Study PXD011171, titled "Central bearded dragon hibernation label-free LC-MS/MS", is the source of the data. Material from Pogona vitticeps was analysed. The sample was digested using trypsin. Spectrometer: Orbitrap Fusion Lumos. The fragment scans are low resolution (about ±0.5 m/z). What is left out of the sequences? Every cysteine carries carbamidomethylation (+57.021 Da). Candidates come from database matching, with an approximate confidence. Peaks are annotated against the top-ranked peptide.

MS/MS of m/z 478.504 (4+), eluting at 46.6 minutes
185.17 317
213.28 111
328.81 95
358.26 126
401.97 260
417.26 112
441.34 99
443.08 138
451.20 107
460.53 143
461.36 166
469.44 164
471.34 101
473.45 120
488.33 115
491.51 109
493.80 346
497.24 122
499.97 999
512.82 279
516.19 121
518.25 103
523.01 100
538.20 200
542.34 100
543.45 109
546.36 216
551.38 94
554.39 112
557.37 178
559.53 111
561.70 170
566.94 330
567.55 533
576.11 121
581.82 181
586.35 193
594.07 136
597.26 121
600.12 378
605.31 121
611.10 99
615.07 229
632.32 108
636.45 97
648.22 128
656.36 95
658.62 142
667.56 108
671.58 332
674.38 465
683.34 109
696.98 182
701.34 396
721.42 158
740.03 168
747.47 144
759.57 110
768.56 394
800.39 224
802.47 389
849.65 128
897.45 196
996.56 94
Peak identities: y8(2+) 499.97 | y5 674.38 | y13(2+) 768.56 | y6 802.47 | y15(3+) 600.12 | y12(3+) 493.80 | y11(2+) 671.58 | y14(3+) 566.94 | a2 185.17 | y6(2+) 401.97 | y10(2+) 615.07 | y4 546.36 | y9(2+) 557.37 | y12(2+) 740.03 | b3-18 358.26 | y3 417.26 | b2 213.28 | b6 or b12(2+) 683.34 | y5-18 656.36
First choice: IVYGHLDDPVKQEIER
Assignment confidence: secure, 99%
Mods: none; Chemical formula: C85H135N23O27; Calculated mass: 1909.9898 Da; Bond coverage: 12 of 15; Order taken from the database: P9-V10, I14-R16